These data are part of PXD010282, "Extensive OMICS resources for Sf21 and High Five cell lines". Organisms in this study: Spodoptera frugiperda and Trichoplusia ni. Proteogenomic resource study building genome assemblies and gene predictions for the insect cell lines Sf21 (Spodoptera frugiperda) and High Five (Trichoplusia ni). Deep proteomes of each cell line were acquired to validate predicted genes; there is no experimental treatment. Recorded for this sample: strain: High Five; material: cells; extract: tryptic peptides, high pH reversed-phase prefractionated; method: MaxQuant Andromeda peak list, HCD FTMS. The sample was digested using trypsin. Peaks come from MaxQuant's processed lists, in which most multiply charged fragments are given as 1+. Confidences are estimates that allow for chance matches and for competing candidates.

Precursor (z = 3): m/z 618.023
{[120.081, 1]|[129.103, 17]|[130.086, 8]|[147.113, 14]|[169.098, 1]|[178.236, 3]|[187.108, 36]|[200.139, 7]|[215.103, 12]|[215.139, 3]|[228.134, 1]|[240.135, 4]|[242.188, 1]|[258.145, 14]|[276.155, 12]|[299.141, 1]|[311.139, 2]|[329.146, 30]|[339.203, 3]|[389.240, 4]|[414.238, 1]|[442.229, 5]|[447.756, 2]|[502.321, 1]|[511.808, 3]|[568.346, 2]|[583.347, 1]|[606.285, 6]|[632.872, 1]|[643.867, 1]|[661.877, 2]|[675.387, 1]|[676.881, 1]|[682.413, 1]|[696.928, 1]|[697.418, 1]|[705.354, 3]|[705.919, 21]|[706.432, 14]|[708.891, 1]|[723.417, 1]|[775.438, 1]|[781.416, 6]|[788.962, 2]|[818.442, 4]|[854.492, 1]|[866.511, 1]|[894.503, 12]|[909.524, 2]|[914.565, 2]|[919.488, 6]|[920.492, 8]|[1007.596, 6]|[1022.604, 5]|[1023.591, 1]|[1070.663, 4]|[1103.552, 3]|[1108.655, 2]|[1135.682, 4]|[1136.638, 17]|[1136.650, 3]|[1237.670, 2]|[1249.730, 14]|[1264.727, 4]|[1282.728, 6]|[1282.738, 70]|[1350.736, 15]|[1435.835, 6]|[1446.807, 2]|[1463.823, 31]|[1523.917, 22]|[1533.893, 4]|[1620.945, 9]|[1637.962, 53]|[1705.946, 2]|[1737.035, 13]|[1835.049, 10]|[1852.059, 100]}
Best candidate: DVNLKPDRPTTLLIEK (secure, 99%)
Modified residues: none
Elemental formula: C82H142N22O26
Monoisotopic mass: 1851.0466 Da
Backbone bonds with an ion: 12 of 15
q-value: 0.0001
Organism: Trichoplusia ni
Annotation: 147.113 = y1 | 276.155 = y2 | 389.240 = y3 | 502.321 = y4 | 914.565 = y8 | 1070.663 = y9 | 1282.738 = y11 | 705.919 = y12++ | 1523.917 = y13 | 1637.962 = y14 | 1737.035 = y15 | 215.103 = b2 | 329.146 = b3 | 442.229 = b4 | 1237.670 = b11 | 1350.736 = b12 | 1463.823 = b13 | 788.962 = b14++ | 1705.946 = b15 | 129.103 = y1-H2O | 130.086 = y1-NH3 | 258.145 = y2-H2O | 1264.727 = y11-H2O | 632.872 = y11-H2O++ | 697.418 = y12-NH3++ | 1620.945 = y14-NH3 | 311.139 = b3-H2O | 920.492 = b8-H2O | 1446.807 = b13-NH3 | 723.417 = b13-H2O++ | 187.108 = a2 | 414.238 = a4 | 1435.835 = a13 | 1852.059 = prec | 200.139 = internal NL-CO | 215.139 = internal TL | 228.134 = internal NL | 242.188 = internal LK